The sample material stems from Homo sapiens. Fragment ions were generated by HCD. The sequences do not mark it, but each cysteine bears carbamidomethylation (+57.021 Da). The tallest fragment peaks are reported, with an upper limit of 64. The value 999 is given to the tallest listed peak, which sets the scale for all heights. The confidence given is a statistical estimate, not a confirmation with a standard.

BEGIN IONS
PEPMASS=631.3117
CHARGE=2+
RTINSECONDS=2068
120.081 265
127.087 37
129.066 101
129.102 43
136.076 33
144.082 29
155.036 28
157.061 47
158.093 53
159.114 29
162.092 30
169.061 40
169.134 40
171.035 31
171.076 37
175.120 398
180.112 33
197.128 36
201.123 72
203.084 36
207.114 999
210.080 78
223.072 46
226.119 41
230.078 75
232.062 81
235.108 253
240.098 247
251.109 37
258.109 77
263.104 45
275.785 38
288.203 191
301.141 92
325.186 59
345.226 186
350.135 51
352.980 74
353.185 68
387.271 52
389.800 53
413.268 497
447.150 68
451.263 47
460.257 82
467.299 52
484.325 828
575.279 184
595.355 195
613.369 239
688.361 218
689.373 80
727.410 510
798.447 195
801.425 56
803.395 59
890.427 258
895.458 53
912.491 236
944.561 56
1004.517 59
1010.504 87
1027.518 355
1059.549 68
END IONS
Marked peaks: 120.08 -> Imm-F | 158.09 -> y1-17 | 169.13 -> int(PV-28) | 175.12 -> y1 | 197.13 -> int(PV) | 207.11 -> a2 | 230.08 -> int(DN) | 235.11 -> b2 | 263.10 -> int(FD) | 288.20 -> y2 | 350.14 -> b3 | 387.27 -> y3 | 447.15 -> b4-17 | 467.30 -> y4-17 | 484.33 -> y4 | 595.36 -> y5-18 | 613.37 -> y5 | 727.41 -> y6 | 798.45 -> y7 | 895.46 -> y8-17 | 912.49 -> y8 | 1027.52 -> y9
Proposed peptides:
1) SFDNANEPVLR (prob. 0.99)
Modifications: none
Chemical formula: C54H84N16O19
Calculated monoisotopic mass: 1260.6099 Da
Error: -0.8 ppm
Share of listed intensity explained: 59%
From protein: BBSome complex member BBS7 (BBS7, Q8IWZ6)
Protein positions: 270-280
Taxon: Homo sapiens
Measured neutral mass: 1260.609 Da
Order not shown by the fragments: S1-F2